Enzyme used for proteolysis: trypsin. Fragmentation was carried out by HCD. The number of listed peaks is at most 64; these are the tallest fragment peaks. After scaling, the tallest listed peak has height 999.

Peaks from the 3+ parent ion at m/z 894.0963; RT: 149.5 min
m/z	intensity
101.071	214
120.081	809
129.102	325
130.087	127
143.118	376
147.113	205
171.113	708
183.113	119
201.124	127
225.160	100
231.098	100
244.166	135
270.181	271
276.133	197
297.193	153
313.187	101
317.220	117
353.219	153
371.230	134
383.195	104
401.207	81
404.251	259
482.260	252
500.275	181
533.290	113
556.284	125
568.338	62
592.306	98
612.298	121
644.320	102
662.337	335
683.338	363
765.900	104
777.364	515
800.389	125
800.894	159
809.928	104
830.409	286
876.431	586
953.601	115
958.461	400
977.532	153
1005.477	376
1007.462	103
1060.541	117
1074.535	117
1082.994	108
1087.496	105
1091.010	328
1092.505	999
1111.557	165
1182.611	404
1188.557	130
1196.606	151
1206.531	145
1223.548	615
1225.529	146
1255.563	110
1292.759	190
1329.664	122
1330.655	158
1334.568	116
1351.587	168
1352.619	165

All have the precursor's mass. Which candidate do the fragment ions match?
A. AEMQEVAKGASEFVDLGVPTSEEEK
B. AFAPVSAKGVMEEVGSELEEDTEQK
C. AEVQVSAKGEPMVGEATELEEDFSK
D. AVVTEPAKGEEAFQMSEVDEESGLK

Option D: AVVTEPAKGEEAFQMSEVDEESGLK.

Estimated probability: 99%
Assignments: 101.071 -> Q immonium; 120.081 -> F immonium; 129.102 -> y1-H2O; 130.087 -> y1-NH3; 143.118 -> a2; 147.113 -> y1; 171.113 -> b2; 183.113 -> VT-H2O internal; 201.124 -> VT internal; 231.098 -> TE internal; 270.181 -> b3; 276.133 -> FQ internal; 297.193 -> PAK internal; 317.220 -> y3; 353.219 -> b4-H2O; 371.230 -> b4; 404.251 -> y4; 482.260 -> b5-H2O; 500.275 -> b5; 533.290 -> y5; 556.284 -> b11 2+; 612.298 -> PAKGEE internal; 644.320 -> y6-H2O; 662.337 -> y6; 777.364 -> y7; 876.431 -> y8; 1005.477 -> y9; 1091.010 -> y20 2+; 1092.505 -> y10; 1111.557 -> b11; 1182.611 -> b12; 1206.531 -> y11-NH3; 1223.548 -> y11; 1329.664 -> b13; 1334.568 -> y12-NH3; 1351.587 -> y12